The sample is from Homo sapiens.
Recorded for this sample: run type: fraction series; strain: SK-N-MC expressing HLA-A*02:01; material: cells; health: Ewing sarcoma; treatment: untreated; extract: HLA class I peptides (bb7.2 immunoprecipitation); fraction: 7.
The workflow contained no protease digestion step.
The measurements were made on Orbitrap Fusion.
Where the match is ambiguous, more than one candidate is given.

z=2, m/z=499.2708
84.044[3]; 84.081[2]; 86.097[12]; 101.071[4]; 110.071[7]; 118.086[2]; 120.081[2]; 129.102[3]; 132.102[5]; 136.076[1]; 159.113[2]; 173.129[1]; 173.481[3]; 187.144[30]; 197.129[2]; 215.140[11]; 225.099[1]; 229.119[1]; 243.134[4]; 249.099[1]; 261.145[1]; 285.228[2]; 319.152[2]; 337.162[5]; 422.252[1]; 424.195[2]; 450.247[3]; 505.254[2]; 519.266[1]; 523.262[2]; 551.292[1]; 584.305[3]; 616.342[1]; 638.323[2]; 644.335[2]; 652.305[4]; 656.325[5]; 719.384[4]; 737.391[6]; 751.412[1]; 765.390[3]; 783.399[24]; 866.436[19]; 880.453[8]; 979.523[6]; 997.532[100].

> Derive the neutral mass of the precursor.
Using (m/z − 1.00728) × 2, the mass is 996.527 Da.

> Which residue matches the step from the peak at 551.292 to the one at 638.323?
The interval measures 87.031 and matches serine (S), residue mass 87.032.

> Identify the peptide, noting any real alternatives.
TLAQHSVEL (very strong)

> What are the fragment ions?
parent (997.532); a2 (187.144); y7 (783.399); b8 (866.436); imm. L/I (86.097); b2 (215.140); imm. H (110.071); b7 (737.391); AQH internal (337.162); y1 (132.102); imm. Q (101.071); y2-18 (243.134); b7-18 (719.384); imm. E-18 (84.044); y5 (584.305); y7-18 (765.390); LAQH internal (450.247); b6 (638.323); b2-18 (197.129); AQHS internal (424.195); y2 (261.145); VE internal (229.119); HS internal (225.099); b5 (551.292)

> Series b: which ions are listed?
b2, b5, b6, b7 and b8.

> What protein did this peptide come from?
Exocyst complex component 1 (EXOC1, Q9NV70), residues 365 to 373.

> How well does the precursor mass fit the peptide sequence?
Calculated m/z 499.2693 implies an error of +3.0 ppm.